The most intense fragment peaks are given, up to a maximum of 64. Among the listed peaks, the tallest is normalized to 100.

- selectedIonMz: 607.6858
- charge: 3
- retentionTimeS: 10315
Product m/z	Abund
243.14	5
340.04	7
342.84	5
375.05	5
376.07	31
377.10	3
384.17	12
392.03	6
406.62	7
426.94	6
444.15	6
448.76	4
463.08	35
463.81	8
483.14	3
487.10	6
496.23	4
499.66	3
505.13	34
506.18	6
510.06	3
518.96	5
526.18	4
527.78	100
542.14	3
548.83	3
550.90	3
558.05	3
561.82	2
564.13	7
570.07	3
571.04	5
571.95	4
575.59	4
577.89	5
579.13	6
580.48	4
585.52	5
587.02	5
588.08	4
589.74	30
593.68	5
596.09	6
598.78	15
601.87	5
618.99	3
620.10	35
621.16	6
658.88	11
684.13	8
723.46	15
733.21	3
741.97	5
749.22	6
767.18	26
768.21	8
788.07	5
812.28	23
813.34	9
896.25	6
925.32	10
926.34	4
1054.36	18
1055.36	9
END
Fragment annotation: y1 = 376.07 | y2 = 505.13 | y3 = 620.10 | y4 = 767.18 | y4^2 = 384.17 | y5 = 896.25 | b5 = 812.28 | b5^2 = 406.62 | b6 = 925.32 | b6^2 = 463.08 | b7 = 1054.36 | b7^2 = 527.78 | b9^2 = 658.88 | b10^2 = 723.46 | y2-H2O = 487.10 | y4-H2O = 749.22 | y1 M+1 = 377.10 | y2 M+1 = 506.18 | y3 M+1 = 621.16 | y4 M+1 = 768.21 | b5 M+1 = 813.34 | b6 M+1 = 926.34 | b7 M+1 = 1055.36
Top hit: [+229.1629]-ILDLQLEFDEK[+229.1629] - 99%
Molecular formula: C78[13C]8H139N15[15N]2O25
Precursor mass error: +1.0 ppm
Matched intensity: 65%
Cleavages seen: 6 of 10
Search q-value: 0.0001
Source protein: Leucine--tRNA ligase, cytoplasmic (LARS1, Q9P2J5)
Residues: 1007-1017
Protein's organism: Homo sapiens

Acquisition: Sampled organism(s): Homo sapiens. Sample details: strain: WM3918; material: melanoma cells; genotype: CRKL overexpression; extract: anti-V5 immunoprecipitation; multiplexed groups: V5-tagged CRKL bait (6 replicates) and untagged CRKL control (5 replicates). The peptides come from proteins digested with trypsin. Run on Orbitrap Fusion Lumos, fragmented with CID. The fragment scans are low resolution (about ±0.5 m/z).